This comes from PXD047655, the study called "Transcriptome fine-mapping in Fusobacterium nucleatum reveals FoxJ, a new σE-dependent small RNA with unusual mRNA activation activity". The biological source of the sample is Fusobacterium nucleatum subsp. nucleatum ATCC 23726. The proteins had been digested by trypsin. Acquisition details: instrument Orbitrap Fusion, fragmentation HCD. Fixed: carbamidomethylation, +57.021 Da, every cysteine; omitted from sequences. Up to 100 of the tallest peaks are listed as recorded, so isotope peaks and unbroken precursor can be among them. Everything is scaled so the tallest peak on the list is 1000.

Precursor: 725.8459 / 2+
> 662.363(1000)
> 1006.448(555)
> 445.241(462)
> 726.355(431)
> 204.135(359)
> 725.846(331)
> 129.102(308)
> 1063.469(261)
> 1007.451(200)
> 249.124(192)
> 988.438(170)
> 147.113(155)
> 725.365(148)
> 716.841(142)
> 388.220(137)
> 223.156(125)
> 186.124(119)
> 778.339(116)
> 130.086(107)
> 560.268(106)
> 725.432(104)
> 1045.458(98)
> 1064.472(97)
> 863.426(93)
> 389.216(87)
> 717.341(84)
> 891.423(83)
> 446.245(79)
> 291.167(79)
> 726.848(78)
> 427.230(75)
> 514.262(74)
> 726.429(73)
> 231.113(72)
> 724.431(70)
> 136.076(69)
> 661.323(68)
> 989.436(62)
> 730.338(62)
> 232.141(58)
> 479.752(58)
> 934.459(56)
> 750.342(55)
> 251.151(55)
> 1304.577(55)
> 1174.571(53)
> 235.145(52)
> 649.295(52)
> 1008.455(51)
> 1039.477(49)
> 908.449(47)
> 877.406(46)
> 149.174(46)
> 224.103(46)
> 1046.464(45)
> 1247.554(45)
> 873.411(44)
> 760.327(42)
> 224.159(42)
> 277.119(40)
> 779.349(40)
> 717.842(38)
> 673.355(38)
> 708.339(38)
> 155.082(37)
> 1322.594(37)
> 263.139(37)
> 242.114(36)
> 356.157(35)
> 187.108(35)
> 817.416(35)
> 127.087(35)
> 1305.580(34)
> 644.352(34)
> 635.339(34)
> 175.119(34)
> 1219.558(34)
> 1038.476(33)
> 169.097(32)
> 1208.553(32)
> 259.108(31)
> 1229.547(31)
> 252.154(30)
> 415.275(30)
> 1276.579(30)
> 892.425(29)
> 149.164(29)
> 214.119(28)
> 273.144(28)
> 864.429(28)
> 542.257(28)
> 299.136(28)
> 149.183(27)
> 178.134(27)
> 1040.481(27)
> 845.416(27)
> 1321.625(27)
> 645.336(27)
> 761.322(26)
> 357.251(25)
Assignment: EFTDREIN[Deamidated]GPSGK (99%)
Mods: deamidation on N8; Monoisotopic mass: 1449.6736 Da; Mass error: +2.5 ppm; Explained intensity: 62%; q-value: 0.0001; Source protein: Autotransporter beta-domain protein (HMPREF0397_1159, D5RD74); Residues: 394-406; Organism: Fusobacterium nucleatum; Neutral mass: 1449.677 Da
Peak labels:
1006.448: b8
445.241: y5
204.135: y2
725.846: parent^2
129.102: y1-18
1063.469: b9
1007.451: b8 isotope
249.124: a2
988.438: b8-18
147.113: y1
716.841: parent-18^2
388.220: y4
186.124: y2-18
778.339: b6
130.086: y1-17
560.268: y6
1045.458: b9-18
1064.472: b9 isotope
863.426: a7
717.341: parent-18^2 isotope
891.423: b7
446.245: y5 isotope
291.167: y3
427.230: y5-18
514.262: internal DREI
661.323: y12^2
989.436: b8-18 isotope
479.752: y9^2
750.342: a6
1304.577: b12
1174.571: y11
649.295: b5
1008.455: b8 2nd isotope
224.103: internal GPS-18
1046.464: b9-18 isotope
1247.554: b11
873.411: b7-18
760.327: b6-18
277.119: b2
779.349: b6 isotope
717.842: parent-18^2 2nd isotope
673.355: y7
155.082: internal GP
242.114: internal GPS
187.108: y2-17
127.087: internal GP-28
1305.580: b12 isotope
1219.558: a11
259.108: b2-18
1229.547: b11-18
1276.579: a12
892.425: b7 isotope
864.429: a7 isotope
542.257: y6-18
299.136: internal GPSG